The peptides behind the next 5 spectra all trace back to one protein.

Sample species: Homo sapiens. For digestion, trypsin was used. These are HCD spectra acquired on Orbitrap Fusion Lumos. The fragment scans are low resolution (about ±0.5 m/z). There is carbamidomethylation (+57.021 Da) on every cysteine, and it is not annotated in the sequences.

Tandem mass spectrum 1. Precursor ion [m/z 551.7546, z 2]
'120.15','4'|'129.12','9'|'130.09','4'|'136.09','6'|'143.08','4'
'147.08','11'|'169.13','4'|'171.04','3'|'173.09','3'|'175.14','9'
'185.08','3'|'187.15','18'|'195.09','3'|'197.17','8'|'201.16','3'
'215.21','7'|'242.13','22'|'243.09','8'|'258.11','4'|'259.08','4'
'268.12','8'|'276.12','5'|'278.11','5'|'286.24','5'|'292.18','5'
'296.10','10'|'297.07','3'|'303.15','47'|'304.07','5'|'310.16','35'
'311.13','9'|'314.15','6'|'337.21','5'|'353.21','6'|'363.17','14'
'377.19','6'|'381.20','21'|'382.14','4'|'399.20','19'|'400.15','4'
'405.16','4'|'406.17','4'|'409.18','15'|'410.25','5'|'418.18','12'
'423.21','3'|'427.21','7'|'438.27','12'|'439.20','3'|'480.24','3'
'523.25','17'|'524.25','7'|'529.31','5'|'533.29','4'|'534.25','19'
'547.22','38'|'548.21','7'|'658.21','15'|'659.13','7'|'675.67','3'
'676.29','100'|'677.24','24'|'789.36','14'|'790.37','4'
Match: (pyro)-QTTIEEDQR (prob. 0.99)
Ion assignments:
y1 +R	175.14
y2 +Q	303.15
y3 +D	418.18
y4 +E	547.22
y5 +E	676.29
y6 +I	789.36
b3 +(pyro)-QTT	314.15
b4 +I	427.21
y4-H2O	529.31
y5-H2O	658.21
b2-H2O	195.09
b3-H2O	296.10
b4-H2O	409.18
a2	185.08
a4	399.20
y4 13C	548.21
y5-H2O 13C	659.13
y5 13C	677.24
y6 13C	790.37

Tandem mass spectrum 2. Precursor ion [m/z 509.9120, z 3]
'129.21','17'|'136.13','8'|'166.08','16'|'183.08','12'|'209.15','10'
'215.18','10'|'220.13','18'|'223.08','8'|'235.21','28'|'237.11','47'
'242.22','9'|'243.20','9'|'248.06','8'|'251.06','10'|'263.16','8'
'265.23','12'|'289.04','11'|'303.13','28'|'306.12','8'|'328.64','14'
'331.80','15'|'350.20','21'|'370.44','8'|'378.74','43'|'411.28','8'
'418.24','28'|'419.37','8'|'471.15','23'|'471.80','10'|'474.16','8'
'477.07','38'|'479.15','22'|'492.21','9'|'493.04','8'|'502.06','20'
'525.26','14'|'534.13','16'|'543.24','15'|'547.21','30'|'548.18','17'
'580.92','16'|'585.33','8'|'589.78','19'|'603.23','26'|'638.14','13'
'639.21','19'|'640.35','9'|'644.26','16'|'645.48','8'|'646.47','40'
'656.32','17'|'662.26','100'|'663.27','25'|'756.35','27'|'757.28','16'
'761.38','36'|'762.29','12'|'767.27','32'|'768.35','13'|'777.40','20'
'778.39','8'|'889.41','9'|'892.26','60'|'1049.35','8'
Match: VHLECQVDEDRK (prob. 0.99)
Ion assignments:
y2 +RK	303.13
y3 +D	418.24
y4 +E	547.21
y5 +D	662.26
y5++	331.80
y6 +V	761.38
y7 +Q	889.41
y8 +C	1049.35
y8++	525.26
y9++ +E	589.78
y10++ +L	646.47
y11+++ +H	477.07
b2 +VH	237.11
b3 +L	350.20
b4 +E	479.15
b5 +C	639.21
b6 +Q	767.27
y5-H2O	644.26
a2	209.15
y3 13C	419.37
b5 13C	640.35
y5 13C	663.27
y6 13C	762.29
b6 13C	768.35

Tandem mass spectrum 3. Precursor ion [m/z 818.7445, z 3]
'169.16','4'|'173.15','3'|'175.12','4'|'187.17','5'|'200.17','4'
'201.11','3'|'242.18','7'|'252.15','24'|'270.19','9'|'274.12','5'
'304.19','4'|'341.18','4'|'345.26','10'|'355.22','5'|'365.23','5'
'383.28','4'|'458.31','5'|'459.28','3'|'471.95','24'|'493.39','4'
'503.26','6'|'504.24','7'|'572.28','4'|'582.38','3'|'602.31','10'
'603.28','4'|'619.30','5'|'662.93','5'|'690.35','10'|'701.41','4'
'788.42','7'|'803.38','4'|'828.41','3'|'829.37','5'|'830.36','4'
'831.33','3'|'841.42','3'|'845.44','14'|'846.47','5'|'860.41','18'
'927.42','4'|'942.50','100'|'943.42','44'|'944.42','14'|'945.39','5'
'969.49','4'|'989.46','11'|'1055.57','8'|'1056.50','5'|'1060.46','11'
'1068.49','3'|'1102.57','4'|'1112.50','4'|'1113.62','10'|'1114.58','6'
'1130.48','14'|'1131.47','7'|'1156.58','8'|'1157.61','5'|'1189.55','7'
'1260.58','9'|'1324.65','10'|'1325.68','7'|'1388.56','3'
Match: ICAINSEGVGEPATLPGSVVAQER (prob. 0.99)
Ion assignments:
y1 +R	175.12
y2 +E	304.19
y4 +AQ	503.26
y4++	252.15
y5 +V	602.31
y6 +V	701.41
y8 +GS	845.44
y9 +P	942.50
y9++	471.95
y10 +L	1055.57
y11 +T	1156.58
y13 +PA	1324.65
y13++	662.93
b2 +IC	274.12
b3 +A	345.26
b4 +I	458.31
b5 +N	572.28
b11	1130.48
b11-H2O	1112.50
b11-NH3	1113.62
y5 13C	603.28
y8 13C	846.47
y9 13C	943.42
y10 13C	1056.50
b11-NH3 13C	1114.58
b11 13C	1131.47
y11 13C	1157.61
y13 13C	1325.68

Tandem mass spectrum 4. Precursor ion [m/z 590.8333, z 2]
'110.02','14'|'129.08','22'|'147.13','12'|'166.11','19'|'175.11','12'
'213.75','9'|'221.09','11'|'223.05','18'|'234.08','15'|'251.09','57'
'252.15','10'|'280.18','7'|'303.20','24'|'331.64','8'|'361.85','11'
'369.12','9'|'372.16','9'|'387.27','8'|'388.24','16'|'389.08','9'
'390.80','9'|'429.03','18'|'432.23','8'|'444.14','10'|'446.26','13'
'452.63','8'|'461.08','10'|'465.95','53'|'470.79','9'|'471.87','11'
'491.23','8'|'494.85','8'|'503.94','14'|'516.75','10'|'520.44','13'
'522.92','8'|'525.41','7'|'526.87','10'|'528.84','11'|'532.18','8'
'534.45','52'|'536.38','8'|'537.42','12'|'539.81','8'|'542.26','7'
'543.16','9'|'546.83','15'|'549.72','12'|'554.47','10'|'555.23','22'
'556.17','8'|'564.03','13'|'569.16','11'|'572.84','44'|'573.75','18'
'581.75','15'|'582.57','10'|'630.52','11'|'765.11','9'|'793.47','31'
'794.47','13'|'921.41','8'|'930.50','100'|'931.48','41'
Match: IHHYVVEKR (prob. 0.99)
Ion assignments:
y1 +R	175.11
y2 +K	303.20
y3 +E	432.23
y5 +VV	630.52
y6 +Y	793.47
y7 +H	930.50
y7++	465.95
y8++ +H	534.45
b2 +IH	251.09
b3 +H	388.24
y8-H2O++	525.41
b8-H2O++	494.85
a2	223.05
p-H2O++	581.75
imm(H)	110.02
y6 13C	794.47
y7 13C	931.48

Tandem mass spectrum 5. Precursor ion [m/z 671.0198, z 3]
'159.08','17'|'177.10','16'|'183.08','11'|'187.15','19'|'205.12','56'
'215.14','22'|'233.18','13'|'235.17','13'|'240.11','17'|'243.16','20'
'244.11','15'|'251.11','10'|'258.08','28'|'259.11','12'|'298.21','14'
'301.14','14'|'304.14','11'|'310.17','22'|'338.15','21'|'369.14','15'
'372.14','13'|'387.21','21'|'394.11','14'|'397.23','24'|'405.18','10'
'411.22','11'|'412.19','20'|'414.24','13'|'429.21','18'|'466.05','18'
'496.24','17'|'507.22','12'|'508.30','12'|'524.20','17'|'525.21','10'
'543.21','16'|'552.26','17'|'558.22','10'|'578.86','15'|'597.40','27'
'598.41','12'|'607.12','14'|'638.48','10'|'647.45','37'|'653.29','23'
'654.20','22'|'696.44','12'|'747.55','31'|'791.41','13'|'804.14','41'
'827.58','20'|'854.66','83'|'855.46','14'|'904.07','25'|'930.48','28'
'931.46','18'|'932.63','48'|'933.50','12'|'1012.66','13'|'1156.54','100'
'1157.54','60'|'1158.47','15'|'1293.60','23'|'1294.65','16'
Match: FGVTITVHPEPHVTWYK (prob. 0.99)
Ion assignments:
y2 +YK	310.17
y3 +W	496.24
y5 +VT	696.44
y7 +PH	930.48
y9 +PE	1156.54
y9++	578.86
y10 +H	1293.60
y10++	647.45
y12++ +TV	747.55
y13++ +I	804.14
y14++ +T	854.66
y15++ +V	904.07
y16++ +G	932.63
b2 +FG	205.12
b3 +V	304.14
b4 +T	405.18
y10-H2O++	638.48
b2-H2O	187.15
b4-H2O	387.21
a2	177.10
imm(W)	159.08
y7 13C	931.46
y9 13C	1157.54
y10 13C	1294.65

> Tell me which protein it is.
Titin (TTN, Q8WZ42).